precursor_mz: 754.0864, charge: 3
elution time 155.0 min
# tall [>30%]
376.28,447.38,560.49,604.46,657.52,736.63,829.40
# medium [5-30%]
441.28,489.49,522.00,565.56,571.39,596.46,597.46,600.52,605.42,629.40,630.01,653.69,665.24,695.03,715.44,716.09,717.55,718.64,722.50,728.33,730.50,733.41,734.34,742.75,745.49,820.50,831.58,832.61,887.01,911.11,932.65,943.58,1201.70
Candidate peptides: {"[+229.1629]-ELVENSLDAGATNIDLK[+229.1629]": "90%"}
Modifications: a TMT 6/10/11-plex tag on the N-terminus and a TMT 6/10/11-plex tag on K17 | Chemical formula: C92[13C]8H168N22[15N]2O34 | Mass error: +0.4 ppm | Backbone bonds with an ion: 9 of 16 | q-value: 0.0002 | Neutral mass: 2259.237 Da | Order taken from the database: E1-V3, E4-D8, A9-G10
Ions assigned:
b14++	829.40
y1+	376.28
y3+	604.46
b11++	665.24
y5+	831.58
y3+ isotope	605.42
y4+	717.55
y6+	932.65
y2+	489.49
b10++	629.40
b8++	565.56
y8-H2O++	522.00
y5+ isotope	832.61
b3+	571.39

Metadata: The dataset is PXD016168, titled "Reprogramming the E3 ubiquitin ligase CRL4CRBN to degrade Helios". The material is from Homo sapiens. Conditions of this sample: run type: fraction series; strain: Jurkat; material: cells; health: T-cell acute lymphoblastic leukemia cell line; time: 4 hours; tmt channels: vehicle (DMSO) x3, ALV1 1 µM, ALV2 1 µM; fraction: 19. Protease: trypsin. Fragmentation was carried out by CID, with Orbitrap Fusion Lumos as the instrument. Fragment masses are of low resolution, good to about 0.5 m/z.